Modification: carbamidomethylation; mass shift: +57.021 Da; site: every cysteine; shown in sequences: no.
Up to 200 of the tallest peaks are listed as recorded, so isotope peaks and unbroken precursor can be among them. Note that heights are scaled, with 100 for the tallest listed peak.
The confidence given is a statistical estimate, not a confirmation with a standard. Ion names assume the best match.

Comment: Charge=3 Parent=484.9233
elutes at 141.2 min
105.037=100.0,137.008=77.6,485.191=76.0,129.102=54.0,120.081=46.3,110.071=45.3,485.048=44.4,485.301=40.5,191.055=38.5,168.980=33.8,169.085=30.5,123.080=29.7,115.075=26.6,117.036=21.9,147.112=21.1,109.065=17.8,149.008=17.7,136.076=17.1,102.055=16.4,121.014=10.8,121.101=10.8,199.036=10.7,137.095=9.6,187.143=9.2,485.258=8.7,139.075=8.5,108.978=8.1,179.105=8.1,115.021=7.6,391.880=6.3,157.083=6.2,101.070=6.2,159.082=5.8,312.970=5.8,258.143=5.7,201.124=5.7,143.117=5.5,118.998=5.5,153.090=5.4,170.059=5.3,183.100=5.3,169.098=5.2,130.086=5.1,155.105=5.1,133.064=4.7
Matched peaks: none
Proposed sequence: unassigned
Precursor neutral mass: 1451.748 Da

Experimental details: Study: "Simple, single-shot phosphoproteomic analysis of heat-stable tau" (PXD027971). Organisms in this study: Macaca mulatta and Rattus norvegicus. Sample details: material: dorsolateral prefrontal cortex; time: 15.5 years of age; age group: young; extract: heat-stable fraction, total lysate (unenriched). The proteins were cleaved with trypsin. The spectra were recorded on Q Exactive.